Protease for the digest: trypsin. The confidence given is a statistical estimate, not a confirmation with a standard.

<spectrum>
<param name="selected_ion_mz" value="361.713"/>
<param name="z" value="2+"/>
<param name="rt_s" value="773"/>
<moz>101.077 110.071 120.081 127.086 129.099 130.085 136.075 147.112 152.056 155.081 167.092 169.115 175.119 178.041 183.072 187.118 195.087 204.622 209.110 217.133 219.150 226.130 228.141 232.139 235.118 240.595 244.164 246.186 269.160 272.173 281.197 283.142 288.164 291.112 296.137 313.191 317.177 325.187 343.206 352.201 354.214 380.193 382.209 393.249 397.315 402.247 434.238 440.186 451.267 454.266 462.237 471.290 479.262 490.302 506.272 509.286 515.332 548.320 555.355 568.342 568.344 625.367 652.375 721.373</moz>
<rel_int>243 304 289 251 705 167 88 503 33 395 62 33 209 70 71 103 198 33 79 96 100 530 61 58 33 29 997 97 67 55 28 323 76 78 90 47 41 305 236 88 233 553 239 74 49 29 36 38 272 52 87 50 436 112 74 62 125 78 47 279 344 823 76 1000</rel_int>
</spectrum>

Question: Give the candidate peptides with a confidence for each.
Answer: PGPQVPK [99%]

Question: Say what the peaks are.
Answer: y1+ at 147.11, y2+ at 244.16, y4+ at 471.29, y5+ at 568.34, y6+ at 625.37, y6++ at 313.19, b2+ at 155.08, b4+ at 380.19, b5+ at 479.26, y1-NH3+ at 130.09, y4-NH3+ at 454.27, b5-NH3+ at 462.24, a2+ at 127.09, a5+ at 451.27, int(GPQ) at 283.14, int(PQV) at 325.19, int(GPQV) at 382.21

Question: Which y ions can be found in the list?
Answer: y1, y2, y4, y5 and y6.